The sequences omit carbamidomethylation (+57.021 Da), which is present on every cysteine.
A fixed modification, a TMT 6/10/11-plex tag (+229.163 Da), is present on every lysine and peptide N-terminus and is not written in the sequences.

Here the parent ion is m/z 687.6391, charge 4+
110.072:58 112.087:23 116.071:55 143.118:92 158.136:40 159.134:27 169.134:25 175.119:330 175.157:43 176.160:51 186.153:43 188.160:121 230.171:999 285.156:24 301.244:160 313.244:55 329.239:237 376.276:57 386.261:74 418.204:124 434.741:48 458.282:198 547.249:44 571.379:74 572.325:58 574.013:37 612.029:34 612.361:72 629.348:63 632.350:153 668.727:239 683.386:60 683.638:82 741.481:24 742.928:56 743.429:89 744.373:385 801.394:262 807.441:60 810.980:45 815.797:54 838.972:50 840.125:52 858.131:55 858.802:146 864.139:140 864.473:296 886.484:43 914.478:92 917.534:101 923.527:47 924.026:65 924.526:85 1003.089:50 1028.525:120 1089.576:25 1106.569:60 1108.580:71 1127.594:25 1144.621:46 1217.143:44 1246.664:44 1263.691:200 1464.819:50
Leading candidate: VENGDGINVKPVYKENER
Estimated confidence: 90%
Could also be: VENGDGLNVKPVYKENER - 5%
These differ only by I and L, which have the same mass.
PTMs: only the fixed ones
Theoretical neutral mass: 2746.5222 Da
Intensity explained: 67%
Precursor neutral mass: 2746.527 Da
Order taken from the database: P11-K14, N16-E17
Peak labels, assuming the first: intact tag at 230.171, b5 at 744.373, y1 at 175.119, b6 at 801.394, y13^3 at 668.727, b1 at 329.239, y8 at 1263.691, b2 at 458.282, a1 at 301.244, y8^2 at 632.350, y3 at 418.204, b8 at 1028.525, y11^2 at 917.534, b7 at 914.478, b10^2 isotope at 743.429, precursor-NH3^4 isotope at 683.638, NVK internal at 571.379, y11^3 isotope at 612.361, b4 at 629.348, precursor-NH3^4 at 683.386, b3 at 572.325, b10^2 at 742.928, y9^2 at 810.980, y8-NH3 at 1246.664, y4 at 547.249, a7 at 886.484, y10^3 at 574.013, y11^3 at 612.029, b9 at 1127.594, GIN internal at 285.156, immonium R-NH3 at 112.087

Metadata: Source organism: Mus musculus. The sample was digested using trypsin. Mass spectrometer Q Exactive, fragmentation HCD.